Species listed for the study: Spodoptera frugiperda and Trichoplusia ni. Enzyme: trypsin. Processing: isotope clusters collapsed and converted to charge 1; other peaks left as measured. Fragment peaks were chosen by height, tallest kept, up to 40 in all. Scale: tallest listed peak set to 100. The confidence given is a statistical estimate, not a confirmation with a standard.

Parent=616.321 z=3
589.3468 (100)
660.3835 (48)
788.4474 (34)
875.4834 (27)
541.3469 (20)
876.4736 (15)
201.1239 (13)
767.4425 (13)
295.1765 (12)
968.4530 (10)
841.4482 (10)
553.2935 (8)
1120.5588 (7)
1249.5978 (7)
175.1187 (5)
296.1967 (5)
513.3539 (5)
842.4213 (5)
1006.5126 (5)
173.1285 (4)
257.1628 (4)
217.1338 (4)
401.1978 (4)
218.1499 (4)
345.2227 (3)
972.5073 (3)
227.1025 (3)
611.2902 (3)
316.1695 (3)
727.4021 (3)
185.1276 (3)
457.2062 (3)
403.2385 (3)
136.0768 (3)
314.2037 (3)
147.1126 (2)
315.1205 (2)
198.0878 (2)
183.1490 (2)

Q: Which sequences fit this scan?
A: ISLAGGVENMSQAPFAVR (0.99)

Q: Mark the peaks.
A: 175.1187 = y1 +R; 345.2227 = y3 +AV; 589.3468 = y5 +PF; 295.1765 = y5^2+; 660.3835 = y6 +A; 788.4474 = y7 +Q; 875.4834 = y8 +S; 1006.5126 = y9 +M; 1120.5588 = y10 +N; 1249.5978 = y11 +E; 201.1239 = b2 +IS; 314.2037 = b3 +L; 727.4021 = b8; 841.4482 = b9 +N; 257.1628 = y2-17; 296.1967 = b3-18; 173.1285 = a2; 185.1276 = internal LA